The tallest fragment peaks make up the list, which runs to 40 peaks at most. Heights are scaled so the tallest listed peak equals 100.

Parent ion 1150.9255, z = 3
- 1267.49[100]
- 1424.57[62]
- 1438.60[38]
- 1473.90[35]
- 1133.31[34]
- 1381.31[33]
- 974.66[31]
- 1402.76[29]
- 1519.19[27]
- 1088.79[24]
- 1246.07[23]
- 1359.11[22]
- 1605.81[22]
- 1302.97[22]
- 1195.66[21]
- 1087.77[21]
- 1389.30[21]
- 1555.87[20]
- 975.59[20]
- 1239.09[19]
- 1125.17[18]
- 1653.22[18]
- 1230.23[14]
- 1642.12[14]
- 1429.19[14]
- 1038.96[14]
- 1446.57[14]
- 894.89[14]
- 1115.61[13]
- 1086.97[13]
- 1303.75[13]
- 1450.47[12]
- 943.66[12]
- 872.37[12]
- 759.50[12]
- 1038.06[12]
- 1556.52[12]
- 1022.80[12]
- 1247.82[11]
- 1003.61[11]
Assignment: VAGNYAASLLAQTNAN[+0.9840]KLGYDQVLWLDGVEQK
Certainty: very low
Alternative assignments: VAGNYAASLLAQTNANKLGYDQ[+0.9840]VLWLDGVEQK (very low); VAGNYAASLLAQTN[+0.9840]ANKLGYDQVLWLDGVEQK (very low); VAGNYAASLLAQTNANKLGYDQVLWLDGVEQ[+0.9840]K (very low)
Precursor neutral mass: 3449.755 Da
What each peak is, taking the likeliest candidate: y26++ (1438.60), y27++ (1473.90), b22++ (1133.31), y8+ (974.66), y25++ (1402.76), y22++ (1246.07), y24++ (1359.11), y23++ (1302.97), y9+ or y19-NH3++ (1087.77), y8+ 13C (975.59), b24++ (1239.09), b31++ (1653.22), b24-H2O++ (1230.23), y18++ (1038.96), b27++ (1446.57), y17++ or a11+ (1003.61)

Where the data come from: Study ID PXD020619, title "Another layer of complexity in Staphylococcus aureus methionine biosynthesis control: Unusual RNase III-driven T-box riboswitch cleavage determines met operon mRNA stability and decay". This one is from Staphylococcus aureus subsp. aureus str. Newman. Experimental condition: strain: Newman; material: cells; medium: chemically defined medium without methionine; treatment: methionine addition after methionine deprivation; dose: 10 mM methionine. Proteins were cut into peptides with trypsin. Fragment m/z values are accurate only to about 0.5.